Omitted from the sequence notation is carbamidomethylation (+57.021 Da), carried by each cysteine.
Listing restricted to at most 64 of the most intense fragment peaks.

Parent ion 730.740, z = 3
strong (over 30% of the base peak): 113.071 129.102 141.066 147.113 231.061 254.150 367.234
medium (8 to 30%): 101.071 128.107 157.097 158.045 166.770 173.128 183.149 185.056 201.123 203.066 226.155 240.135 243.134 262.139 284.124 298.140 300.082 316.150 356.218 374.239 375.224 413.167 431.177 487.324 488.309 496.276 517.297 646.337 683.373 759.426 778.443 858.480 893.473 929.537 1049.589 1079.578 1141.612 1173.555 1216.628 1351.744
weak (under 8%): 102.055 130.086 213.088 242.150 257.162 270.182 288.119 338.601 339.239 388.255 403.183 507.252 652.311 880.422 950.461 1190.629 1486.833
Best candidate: (+43.01)-PLLESQKPLPDAVLEELQK (confidence 0.99)
Modifications: carbamylation on the N-terminus; Calculated monoisotopic mass: 2189.1943 Da; Cleavages seen: 12 of 18; From protein: Superkiller complex protein 3 (SKIC3, Q6PGP7); Species: Homo sapiens; Measured neutral mass: 2189.198 Da
Matched peaks: {"b2": 254.150, "b1": 141.066, "y1-H2O": 129.102, "a1": 113.071, "b3": 367.234, "y1": 147.113, "int LE": 243.134, "int LLE": 356.218, "a2": 226.155, "y6": 759.426, "y10": 1141.612, "y12": 1351.744, "b4": 496.276, "y8": 929.537, "y5": 646.337, "int PDA": 284.124, "immonium Q": 101.071, "b9": 1049.589, "b16-NH3++": 893.473, "y4": 517.297, "immonium E": 102.055, "y1-NH3": 130.086, "int PD": 213.088, "y2-H2O": 257.162, "y3": 388.255, "int LQ": 242.150, "a3": 339.239}

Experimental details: The sample was taken from Homo sapiens. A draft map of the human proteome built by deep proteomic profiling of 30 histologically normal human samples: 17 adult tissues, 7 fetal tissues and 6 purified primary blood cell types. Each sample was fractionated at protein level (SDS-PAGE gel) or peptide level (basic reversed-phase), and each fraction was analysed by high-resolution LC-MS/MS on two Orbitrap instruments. Sample details: clinical group: histologically normal; time: adult; material: CD4+ T cells; extract: basic reversed-phase peptide fractionation; method: basic reversed-phase fractionation, LTQ Orbitrap Velos; fraction: 18. Proteins were cut into peptides with trypsin. For these spectra the fragmentation method was HCD.